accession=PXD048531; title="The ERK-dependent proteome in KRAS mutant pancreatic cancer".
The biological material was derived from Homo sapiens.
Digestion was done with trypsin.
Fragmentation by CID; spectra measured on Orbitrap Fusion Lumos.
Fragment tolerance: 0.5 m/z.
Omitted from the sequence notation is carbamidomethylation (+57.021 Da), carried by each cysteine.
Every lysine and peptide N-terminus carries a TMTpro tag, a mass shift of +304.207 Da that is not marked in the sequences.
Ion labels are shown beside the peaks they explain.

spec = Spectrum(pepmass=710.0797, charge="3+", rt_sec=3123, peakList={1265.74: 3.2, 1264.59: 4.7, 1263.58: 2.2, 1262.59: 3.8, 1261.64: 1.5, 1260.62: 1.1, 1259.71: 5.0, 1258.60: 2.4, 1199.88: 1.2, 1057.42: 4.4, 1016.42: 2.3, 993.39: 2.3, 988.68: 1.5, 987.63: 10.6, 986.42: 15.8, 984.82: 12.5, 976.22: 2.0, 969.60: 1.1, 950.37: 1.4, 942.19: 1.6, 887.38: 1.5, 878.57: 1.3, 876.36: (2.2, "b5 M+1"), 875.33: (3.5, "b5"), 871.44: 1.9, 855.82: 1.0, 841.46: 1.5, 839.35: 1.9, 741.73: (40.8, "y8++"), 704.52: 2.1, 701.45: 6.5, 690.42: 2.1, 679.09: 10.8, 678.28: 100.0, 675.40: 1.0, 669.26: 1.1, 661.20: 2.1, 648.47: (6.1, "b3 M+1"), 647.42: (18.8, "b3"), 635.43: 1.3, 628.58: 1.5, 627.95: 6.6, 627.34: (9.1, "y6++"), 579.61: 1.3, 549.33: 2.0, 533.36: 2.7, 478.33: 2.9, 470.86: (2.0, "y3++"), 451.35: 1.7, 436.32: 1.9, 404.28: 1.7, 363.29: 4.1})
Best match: NLDPMPSEGKK
Assignment confidence: 0.98
Mods: only the fixed ones; Monoisotopic mass: 2127.2180 Da; Error: -0.3 ppm; Bond coverage: 3 of 10; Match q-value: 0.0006; Source protein: Glucose-6-phosphate exchanger SLC37A4 (SLC37A4, O43826); Position in protein: 198-208